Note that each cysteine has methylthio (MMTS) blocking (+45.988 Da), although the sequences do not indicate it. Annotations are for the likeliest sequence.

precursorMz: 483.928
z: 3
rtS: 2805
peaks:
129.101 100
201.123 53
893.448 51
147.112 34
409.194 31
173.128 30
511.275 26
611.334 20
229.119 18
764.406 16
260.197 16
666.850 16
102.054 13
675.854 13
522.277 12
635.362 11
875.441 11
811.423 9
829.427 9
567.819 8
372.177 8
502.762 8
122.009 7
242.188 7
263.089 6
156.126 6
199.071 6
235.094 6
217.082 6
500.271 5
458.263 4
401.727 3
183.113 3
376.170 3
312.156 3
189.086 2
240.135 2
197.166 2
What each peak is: 102.05: imm. E | 129.10: y1-H2O | 147.11: y1 | 189.09: int(ES-CO) | 199.07: int(ES-H2O) | 201.12: a2 | 217.08: int(ES) | 229.12: b2 | 235.09: int(IC-CO) | 242.19: y2-H2O | 260.20: y2 | 263.09: int(IC) | 372.18: int(EEL) | 376.17: int(LIC) | 409.19: y3 | 458.26: int(ESLK) | 500.27: int(LKEE) | 502.76: y8-NH3^2+ | 511.28: y8^2+ | 522.28: y4 | 567.82: y9^2+ | 611.33: y10^2+ | 635.36: y5 | 666.85: y11-H2O^2+ | 675.85: y11^2+ | 764.41: y6 | 875.44: y7-H2O | 893.45: y7
Candidate: VESLKEELICLK (confidence 0.50); or VESLKEELLCLK (confidence 0.50)
These differ only by I and L, which have the same mass.

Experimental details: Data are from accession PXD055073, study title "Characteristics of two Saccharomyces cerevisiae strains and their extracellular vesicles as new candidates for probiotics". In terms of species, the sample is from Saccharomyces cerevisiae. Experimental condition: material: extracellular vesicles. Digestion: trypsin. The mass spectrometer was Q Exactive.